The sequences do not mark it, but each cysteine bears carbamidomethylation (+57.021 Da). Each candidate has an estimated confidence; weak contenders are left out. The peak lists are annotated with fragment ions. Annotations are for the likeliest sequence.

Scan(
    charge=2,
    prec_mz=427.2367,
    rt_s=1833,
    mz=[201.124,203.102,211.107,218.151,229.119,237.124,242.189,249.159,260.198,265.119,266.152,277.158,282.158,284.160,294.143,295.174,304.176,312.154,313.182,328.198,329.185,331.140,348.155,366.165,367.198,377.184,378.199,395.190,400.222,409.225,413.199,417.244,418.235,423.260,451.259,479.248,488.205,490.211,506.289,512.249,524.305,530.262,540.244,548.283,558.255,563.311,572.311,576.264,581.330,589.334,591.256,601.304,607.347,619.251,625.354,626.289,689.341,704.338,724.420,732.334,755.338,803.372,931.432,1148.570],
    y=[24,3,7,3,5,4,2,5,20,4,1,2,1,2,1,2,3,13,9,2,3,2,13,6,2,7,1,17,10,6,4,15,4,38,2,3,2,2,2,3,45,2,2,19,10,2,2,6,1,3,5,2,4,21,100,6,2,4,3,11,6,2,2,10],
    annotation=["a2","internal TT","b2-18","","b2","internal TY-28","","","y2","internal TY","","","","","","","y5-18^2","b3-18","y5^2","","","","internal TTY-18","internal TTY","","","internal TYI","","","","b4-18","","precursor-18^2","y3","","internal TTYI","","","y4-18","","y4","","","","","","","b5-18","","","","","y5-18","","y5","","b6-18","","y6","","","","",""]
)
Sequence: EVTTYIK (confident)
Calculated monoisotopic mass: 852.4593 Da
Mass error: -0.5 ppm
Cleavages seen: 5 of 6
Observed mass: 852.459 Da
Stretches of unproven order: I6-K7

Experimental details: Material from Oncorhynchus mykiss was analysed. Experimental condition: material: posterior intestinal mucosa; treatment: Yersinia ruckeri biotype 2 (A7959-11) bath exposure; time: 3 days post exposure; extract: FASP tryptic digest. Proteins were subjected to digestion with trypsin. The peptides were measured on TripleTOF 5600.